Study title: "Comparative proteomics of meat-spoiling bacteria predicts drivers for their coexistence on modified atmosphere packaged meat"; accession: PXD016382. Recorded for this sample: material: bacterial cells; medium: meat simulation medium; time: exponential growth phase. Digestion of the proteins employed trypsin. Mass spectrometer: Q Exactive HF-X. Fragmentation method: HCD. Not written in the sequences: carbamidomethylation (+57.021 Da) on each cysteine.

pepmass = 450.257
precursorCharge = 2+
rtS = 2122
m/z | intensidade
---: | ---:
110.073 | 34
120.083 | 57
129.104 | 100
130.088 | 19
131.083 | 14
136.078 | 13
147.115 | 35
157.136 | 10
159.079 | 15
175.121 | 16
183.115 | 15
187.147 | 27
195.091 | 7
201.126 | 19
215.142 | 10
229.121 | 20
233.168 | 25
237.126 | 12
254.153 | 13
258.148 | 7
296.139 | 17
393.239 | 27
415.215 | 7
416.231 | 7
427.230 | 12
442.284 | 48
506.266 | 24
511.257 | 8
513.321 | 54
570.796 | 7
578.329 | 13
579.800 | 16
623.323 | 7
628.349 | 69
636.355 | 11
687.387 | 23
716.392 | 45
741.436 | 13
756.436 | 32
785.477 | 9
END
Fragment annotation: 175.121 y1 | 442.284 y4 | 513.321 y5 | 628.349 y6 | 741.436 y7 | 159.079 b2 | 254.153 b3-H2O | 131.083 a2
First choice: GTIDAPIGR
Match confidence: almost certain
Modifications: none
Chemical formula: C38H66N12O13
Intensity explained: 26%
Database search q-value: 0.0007
Stretches of unproven order: G1-T2, P6-G8